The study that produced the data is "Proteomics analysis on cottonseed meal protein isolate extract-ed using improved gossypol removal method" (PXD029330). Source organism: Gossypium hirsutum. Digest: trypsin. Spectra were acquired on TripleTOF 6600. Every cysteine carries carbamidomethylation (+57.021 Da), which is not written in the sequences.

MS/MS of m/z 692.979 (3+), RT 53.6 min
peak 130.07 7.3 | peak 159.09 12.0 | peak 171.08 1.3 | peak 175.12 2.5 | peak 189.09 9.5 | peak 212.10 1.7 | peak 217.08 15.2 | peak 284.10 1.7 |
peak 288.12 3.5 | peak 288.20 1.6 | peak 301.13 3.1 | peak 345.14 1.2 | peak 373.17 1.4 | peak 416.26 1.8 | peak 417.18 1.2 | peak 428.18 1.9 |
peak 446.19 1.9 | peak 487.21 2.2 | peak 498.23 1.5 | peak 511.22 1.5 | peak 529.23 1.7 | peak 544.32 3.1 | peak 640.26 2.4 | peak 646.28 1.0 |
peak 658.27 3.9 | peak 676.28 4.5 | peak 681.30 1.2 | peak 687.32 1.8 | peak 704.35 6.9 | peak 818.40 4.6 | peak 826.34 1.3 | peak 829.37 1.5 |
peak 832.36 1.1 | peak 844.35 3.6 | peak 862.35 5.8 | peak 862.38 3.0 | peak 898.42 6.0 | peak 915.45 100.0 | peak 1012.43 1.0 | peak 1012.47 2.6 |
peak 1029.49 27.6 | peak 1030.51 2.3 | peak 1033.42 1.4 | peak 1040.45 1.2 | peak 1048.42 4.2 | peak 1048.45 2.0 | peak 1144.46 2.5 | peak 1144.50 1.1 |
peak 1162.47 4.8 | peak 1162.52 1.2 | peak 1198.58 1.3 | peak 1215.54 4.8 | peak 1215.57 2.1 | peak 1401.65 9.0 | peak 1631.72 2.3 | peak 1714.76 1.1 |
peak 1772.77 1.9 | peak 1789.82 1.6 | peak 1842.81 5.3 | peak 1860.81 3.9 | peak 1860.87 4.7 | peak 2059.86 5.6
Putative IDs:
- SEAGTTEWWNPNCQQLR	almost certain, 99%
Monoisotopic mass: 2075.9119 Da; Order taken from the database: S1-E2, T6-E7
Peak labels: 175.12 (y1), 288.20 (y2), 416.26 (y3), 544.32 (y4), 704.35 (y5), 818.40 (y6), 915.45 (y7), 1029.49 (y8), 1215.57 (y9), 1401.65 (y10), 1631.72 (y12), 1789.82 (y14), 1860.87 (y15), 217.08 (b2), 288.12 (b3), 345.14 (b4), 446.19 (b5), 676.28 (b7), 862.35 (b8), 1048.42 (b9), 1162.47 (b10), 687.32 (y5-NH3), 898.42 (y7-NH3), 1012.47 (y8-NH3), 1714.76 (y13-H2O), 1772.77 (y14-NH3), 1842.81 (y15-H2O), 428.18 (b5-H2O), 529.23 (b6-H2O), 658.27 (b7-H2O), 844.35 (b8-H2O), 1144.46 (b10-H2O), 189.09 (a2), 212.10 (int(NP)), 301.13 (int(WN)), 373.17 (int(WW)), 417.18 (int(TEW)), 487.21 (int(WWN)), 159.09 (imm(W))